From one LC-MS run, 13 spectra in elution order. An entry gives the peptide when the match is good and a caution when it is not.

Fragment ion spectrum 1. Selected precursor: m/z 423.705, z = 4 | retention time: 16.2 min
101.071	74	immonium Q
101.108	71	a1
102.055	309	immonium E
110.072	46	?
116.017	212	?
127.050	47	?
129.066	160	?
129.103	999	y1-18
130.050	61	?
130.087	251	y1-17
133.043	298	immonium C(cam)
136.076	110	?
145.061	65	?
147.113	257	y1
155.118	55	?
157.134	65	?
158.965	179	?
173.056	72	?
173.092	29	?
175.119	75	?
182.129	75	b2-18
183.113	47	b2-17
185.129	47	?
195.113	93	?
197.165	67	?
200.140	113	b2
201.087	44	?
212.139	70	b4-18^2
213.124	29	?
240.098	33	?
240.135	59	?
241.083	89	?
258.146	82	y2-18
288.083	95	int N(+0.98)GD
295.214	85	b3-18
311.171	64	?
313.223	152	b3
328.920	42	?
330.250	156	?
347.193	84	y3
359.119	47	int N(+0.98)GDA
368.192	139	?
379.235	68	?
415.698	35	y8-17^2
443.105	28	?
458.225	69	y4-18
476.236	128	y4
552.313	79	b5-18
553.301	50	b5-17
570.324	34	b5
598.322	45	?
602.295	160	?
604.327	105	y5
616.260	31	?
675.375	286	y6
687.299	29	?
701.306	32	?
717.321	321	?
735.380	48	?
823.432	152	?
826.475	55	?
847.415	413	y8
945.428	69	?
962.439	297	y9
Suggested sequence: KALQEC(+57.02)N(+0.98)GDAKEAEK [strong, 90%]
Chemical formula: C68H114N20O28S; From protein: Elongation factor Ts (tsf, A0AA87TEG1)

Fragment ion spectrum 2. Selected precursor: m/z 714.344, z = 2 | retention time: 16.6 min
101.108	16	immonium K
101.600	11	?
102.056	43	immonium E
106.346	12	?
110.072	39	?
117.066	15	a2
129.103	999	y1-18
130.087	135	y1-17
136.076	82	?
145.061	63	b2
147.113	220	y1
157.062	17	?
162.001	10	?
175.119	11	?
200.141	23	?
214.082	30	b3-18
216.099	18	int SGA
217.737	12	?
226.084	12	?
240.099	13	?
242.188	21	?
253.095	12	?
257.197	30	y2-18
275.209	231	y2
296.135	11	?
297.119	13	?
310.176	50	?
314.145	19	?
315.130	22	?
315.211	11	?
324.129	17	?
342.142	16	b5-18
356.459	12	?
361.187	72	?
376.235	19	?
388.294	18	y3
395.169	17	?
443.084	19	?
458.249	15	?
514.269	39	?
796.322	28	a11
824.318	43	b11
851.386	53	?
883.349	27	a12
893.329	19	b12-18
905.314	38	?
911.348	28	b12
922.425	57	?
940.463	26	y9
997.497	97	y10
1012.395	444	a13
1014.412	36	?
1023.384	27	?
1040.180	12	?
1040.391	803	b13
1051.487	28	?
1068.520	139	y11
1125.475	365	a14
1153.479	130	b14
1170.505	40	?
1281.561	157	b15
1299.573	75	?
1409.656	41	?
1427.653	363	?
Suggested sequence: GSSGAAGGAGESEIKK, carrying a sodium ion in place of a proton (+21.982 Da) at an undetermined site [strong, 90%]
From protein: DUF5940 domain-containing protein (HMPREF9195_01244, A0AA87TGM3)

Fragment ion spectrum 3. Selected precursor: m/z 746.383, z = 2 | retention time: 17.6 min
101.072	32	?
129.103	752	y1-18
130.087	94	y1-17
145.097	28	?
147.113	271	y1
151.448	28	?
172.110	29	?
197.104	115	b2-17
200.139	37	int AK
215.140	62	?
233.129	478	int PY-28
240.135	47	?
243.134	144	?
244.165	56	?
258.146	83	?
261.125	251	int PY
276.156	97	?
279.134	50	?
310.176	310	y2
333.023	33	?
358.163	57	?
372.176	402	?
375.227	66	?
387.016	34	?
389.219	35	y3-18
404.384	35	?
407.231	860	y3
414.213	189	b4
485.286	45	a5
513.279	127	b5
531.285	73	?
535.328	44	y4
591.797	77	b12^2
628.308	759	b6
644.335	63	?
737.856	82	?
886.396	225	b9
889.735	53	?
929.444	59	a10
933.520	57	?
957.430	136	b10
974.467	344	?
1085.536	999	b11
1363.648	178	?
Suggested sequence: GRAEVN(+0.98)GSNAKPYK [very strong, 98%]
Chemical formula: C63H102N20O22; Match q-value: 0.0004; From protein: Large ribosomal subunit protein uL4 (rplD, A0AA87NSG3)

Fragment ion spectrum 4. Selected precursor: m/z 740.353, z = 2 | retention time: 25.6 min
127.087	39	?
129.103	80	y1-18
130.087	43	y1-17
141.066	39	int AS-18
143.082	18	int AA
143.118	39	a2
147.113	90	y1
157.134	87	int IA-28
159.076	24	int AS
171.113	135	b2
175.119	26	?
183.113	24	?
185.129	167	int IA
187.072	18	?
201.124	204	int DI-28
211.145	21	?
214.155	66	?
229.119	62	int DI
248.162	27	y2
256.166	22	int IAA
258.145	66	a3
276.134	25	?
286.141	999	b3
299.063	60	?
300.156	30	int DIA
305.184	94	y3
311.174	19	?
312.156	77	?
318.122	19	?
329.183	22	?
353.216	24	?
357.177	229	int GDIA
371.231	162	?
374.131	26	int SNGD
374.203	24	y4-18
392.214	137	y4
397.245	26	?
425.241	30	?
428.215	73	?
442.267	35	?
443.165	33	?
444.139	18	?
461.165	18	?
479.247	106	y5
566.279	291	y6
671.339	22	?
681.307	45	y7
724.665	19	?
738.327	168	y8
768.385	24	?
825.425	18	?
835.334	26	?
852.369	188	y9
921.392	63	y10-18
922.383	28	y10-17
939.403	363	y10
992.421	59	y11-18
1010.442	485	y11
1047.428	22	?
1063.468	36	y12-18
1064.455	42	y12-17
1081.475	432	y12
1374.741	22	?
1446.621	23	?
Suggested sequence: LGDIAASNGDSSSGTK [moderate, 75%]

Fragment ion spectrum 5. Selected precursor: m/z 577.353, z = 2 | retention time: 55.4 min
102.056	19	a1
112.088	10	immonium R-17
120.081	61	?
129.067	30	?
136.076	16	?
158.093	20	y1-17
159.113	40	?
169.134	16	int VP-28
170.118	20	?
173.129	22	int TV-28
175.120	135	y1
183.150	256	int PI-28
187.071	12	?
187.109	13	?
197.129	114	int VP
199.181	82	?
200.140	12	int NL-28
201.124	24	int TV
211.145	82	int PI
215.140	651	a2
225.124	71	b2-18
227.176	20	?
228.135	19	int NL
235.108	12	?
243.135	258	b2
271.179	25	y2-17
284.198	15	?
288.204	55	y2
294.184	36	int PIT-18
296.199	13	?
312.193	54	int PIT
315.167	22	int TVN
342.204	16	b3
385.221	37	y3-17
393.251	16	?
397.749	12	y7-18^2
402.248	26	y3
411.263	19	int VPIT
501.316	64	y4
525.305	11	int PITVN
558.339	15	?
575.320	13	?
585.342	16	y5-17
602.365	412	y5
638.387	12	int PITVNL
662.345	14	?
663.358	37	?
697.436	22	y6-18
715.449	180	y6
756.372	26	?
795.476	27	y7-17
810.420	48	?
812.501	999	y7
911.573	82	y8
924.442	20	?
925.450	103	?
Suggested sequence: EIVPITVNLR [moderate, 75%]

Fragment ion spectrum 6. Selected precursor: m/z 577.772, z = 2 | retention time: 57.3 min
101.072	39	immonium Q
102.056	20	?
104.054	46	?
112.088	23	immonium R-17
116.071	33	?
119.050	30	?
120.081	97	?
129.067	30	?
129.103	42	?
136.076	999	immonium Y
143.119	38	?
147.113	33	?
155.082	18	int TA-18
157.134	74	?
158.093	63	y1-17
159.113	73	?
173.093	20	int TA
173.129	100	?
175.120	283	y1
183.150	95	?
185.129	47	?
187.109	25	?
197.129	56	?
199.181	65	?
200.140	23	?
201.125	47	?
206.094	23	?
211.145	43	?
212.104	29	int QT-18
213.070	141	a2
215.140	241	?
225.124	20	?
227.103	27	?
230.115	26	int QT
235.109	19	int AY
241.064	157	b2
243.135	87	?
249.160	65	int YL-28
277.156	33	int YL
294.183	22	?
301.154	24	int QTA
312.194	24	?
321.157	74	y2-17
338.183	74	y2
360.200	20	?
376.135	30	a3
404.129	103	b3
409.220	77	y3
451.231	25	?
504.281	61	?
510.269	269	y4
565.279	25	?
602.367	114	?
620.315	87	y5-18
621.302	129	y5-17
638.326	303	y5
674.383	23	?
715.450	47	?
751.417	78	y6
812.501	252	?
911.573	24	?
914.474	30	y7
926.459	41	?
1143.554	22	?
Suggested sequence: C(+39.99)PYLQTAYR [moderate, 75%]

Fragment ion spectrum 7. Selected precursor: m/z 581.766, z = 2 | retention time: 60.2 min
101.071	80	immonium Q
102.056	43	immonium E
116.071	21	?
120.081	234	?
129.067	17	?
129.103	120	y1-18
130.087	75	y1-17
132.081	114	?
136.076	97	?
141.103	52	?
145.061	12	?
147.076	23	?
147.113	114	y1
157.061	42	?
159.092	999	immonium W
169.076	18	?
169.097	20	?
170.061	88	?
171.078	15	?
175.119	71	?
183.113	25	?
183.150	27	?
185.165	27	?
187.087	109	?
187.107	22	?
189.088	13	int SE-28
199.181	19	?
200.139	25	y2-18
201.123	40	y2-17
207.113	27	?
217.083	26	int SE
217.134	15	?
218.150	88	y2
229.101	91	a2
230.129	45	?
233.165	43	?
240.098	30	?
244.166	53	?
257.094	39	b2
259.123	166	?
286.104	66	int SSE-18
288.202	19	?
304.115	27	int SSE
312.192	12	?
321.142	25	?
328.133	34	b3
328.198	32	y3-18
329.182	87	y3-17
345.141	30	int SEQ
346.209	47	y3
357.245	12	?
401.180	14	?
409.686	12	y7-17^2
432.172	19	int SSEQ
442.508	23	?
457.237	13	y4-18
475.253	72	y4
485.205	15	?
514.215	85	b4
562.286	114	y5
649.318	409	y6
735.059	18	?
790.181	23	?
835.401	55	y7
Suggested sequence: C(+39.99)LAWSSEQAK [moderate, 75%]

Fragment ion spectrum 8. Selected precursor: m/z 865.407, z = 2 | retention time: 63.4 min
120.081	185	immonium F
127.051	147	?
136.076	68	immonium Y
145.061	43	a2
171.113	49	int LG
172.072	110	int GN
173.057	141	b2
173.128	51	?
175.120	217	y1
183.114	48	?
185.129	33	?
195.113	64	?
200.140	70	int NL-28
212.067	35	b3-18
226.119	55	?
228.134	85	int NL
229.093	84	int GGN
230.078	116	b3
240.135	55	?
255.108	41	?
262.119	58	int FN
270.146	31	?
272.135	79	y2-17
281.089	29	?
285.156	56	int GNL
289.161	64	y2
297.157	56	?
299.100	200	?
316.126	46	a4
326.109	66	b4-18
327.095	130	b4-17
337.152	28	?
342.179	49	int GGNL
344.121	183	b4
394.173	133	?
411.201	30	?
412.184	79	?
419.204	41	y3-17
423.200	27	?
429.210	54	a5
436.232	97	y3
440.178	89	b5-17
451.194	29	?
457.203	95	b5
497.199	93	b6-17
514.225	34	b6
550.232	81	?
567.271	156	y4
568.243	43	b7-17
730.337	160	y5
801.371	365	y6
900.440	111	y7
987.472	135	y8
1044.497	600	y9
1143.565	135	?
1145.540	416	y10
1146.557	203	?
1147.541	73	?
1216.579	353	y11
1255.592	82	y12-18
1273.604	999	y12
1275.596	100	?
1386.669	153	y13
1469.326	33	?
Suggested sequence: N(+0.98)GGNLGATGSVAYMFNR [weak, 50%]; or NGGN(+0.98)LGATGSVAYMFNR [weak, 45%]
Positional isomers that this scan does not fully resolve.
From protein: Probable transcriptional regulatory protein HMPREF9195_01313 (HMPREF9195_01313, A0AA87TEU5)

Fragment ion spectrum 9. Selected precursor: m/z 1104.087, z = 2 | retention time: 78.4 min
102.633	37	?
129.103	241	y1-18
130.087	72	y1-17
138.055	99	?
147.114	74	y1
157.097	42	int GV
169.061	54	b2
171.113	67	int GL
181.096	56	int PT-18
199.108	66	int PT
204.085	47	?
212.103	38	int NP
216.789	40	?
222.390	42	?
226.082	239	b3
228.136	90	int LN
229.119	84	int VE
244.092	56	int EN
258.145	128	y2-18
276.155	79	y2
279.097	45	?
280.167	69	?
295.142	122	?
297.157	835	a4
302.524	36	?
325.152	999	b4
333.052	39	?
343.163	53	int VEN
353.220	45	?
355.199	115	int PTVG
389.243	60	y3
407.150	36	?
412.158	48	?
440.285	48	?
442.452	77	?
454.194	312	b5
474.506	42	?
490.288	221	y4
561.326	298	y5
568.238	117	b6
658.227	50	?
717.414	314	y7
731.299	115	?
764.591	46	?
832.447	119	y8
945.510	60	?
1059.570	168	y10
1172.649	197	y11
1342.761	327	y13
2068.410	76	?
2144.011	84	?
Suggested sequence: AN(-17.03)GVENPTVGLLNIDGVATIEK [moderate, 75%]

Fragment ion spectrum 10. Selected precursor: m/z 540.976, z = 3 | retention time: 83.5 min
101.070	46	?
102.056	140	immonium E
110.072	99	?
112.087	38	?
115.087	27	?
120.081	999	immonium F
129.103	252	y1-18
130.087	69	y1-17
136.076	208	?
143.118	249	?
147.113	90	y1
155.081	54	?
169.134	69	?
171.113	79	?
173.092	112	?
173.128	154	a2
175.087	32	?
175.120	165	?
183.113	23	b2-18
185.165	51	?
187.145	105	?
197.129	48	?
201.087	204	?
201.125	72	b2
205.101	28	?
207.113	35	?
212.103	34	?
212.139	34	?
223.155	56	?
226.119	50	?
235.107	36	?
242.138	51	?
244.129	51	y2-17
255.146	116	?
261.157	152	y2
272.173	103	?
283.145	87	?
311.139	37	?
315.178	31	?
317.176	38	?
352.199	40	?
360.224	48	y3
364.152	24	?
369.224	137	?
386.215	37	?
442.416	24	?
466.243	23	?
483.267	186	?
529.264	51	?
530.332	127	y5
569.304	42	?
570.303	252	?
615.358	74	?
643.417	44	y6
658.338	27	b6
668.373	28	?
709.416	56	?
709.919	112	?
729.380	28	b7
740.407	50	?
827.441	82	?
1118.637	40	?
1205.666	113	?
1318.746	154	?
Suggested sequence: TVKAEEAFTIGLVNK at M+1 [very strong, 98%]
Chemical formula: C73H122N18O23; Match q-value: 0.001; From protein: 3-hydroxybutyryl-CoA dehydratase (HMPREF9195_00257, A0AA87TFH5)

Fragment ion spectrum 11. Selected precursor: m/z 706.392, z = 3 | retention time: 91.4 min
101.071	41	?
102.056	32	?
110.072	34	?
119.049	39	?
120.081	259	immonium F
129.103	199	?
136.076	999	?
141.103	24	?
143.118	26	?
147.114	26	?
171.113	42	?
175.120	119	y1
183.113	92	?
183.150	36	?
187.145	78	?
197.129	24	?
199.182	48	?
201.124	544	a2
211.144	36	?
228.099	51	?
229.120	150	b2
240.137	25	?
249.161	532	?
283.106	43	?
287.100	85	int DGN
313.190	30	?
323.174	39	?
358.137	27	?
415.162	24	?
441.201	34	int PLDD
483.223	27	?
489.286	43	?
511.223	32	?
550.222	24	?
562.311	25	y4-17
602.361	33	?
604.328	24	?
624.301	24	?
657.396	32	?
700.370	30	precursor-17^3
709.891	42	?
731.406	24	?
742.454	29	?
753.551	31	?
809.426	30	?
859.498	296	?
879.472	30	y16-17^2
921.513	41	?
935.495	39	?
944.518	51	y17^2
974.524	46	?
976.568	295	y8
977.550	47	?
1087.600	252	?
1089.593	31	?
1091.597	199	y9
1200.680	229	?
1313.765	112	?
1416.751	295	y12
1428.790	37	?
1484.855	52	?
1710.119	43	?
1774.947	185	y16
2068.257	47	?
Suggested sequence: DILGTSIPLDDGNLLFTRR at M+1 [moderate, 65%]

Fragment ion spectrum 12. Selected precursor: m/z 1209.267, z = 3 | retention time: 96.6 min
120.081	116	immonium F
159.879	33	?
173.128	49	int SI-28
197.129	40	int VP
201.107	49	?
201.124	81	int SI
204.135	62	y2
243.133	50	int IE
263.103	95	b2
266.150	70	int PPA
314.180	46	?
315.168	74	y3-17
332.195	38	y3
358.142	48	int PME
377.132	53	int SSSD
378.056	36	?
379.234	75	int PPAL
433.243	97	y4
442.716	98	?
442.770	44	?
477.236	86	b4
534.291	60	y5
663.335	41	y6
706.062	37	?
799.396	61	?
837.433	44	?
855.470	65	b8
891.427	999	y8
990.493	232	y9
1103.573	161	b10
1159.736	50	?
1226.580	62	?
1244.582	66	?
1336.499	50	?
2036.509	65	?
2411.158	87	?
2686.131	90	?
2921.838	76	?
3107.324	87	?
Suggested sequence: FDLTPPALFTGDNMSISSSDIEALIVPMETTQGK [weak, 40%]

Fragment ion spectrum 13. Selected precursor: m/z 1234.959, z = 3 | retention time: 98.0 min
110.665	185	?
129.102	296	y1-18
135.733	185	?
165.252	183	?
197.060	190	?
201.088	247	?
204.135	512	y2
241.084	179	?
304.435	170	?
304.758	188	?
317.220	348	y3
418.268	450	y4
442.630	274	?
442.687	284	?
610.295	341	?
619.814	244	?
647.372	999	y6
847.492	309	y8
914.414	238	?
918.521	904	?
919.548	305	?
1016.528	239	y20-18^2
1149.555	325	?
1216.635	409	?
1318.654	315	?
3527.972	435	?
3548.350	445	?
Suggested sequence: HLNNSIETQAASVAQSSASVEQM(+15.99)VANIGSITQTLGK at M+2 [weak, 50%]

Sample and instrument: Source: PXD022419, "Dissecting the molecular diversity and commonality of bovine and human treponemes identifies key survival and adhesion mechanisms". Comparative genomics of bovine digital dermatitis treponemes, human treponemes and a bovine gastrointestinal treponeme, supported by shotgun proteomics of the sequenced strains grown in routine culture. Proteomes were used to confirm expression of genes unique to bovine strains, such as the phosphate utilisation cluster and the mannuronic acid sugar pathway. Experimental condition: organism: Treponema sp. T19; material: cell pellet. The digestion used trypsin. The experiment used Q Exactive as its mass spectrometer.